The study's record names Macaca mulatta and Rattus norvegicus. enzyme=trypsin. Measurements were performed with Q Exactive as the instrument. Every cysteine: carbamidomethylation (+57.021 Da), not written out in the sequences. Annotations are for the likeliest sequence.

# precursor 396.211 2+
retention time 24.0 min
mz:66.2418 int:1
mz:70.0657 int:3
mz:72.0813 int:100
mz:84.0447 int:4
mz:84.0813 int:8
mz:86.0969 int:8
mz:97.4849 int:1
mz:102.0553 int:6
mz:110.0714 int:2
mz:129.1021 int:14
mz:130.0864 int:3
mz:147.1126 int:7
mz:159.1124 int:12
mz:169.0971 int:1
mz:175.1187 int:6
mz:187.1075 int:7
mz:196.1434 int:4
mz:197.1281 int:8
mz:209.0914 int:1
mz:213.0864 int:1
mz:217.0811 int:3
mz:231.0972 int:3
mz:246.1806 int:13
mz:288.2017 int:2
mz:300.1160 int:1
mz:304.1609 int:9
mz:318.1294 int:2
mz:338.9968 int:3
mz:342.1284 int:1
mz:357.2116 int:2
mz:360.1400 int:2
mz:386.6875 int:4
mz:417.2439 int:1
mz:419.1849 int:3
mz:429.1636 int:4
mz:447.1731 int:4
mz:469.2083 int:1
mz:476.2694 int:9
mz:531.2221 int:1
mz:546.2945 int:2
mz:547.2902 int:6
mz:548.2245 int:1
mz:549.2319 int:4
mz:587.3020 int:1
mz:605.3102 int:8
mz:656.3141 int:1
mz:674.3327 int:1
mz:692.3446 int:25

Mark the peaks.
147.1126 (y1), 246.1806 (y2), 476.2694 (y4), 605.3102 (y5), 692.3446 (y6), 187.1075 (b2), 129.1021 (y1-H2O), 130.0864 (y1-NH3), 357.2116 (y3-H2O), 587.3020 (y5-H2O), 674.3327 (y6-H2O), 169.0971 (b2-H2O), 159.1124 (a2), 213.0864 (internal ET-H2O), 217.0811 (internal SE), 231.0972 (internal ET), 300.1160 (internal SET-H2O), 318.1294 (internal SET), 342.1284 (internal ETE-H2O), 360.1400 (internal ETE), 447.1731 (internal SETE), 72.0813 (imm V), 84.0447 (imm E-H2O), 84.0813 (imm K-NH3), 102.0553 (imm E)

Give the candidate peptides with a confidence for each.
VSETEVK
Match confidence: confident

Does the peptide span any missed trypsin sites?
Missed cleavages: none.

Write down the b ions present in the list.
b2.